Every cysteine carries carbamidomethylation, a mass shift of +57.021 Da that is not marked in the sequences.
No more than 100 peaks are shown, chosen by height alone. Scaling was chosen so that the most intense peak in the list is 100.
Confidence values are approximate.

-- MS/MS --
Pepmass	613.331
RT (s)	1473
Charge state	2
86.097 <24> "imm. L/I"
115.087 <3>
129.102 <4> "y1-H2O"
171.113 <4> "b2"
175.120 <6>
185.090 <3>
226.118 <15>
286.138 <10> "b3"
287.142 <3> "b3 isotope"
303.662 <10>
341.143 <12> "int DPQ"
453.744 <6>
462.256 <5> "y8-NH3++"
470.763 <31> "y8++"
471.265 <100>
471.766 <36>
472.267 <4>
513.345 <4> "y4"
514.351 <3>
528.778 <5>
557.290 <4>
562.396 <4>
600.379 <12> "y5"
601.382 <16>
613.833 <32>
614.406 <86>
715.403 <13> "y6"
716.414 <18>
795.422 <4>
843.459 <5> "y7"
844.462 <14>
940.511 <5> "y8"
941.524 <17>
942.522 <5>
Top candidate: LGDPQDSPIRK (prob. 99%)
Modifications: none
Calculated mass: 1224.6463 Da
Backbone bonds with an ion: 6 of 10
Residues whose order the peaks leave open: L1-G2, P8-K11

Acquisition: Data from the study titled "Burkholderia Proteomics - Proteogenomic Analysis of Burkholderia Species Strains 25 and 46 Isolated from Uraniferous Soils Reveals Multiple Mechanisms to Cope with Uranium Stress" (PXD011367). organism=Burkholderia sp. H5.7(2011). Conditions of this sample: strain: SRS-46; genome: SAMN08567954; material: cells; treatment: untreated (no uranium); dose: 0 µM uranium; time: 1 day; medium: 4 M medium with 0.04% yeast extract. Digestion: trypsin. The instrument was Q Exactive.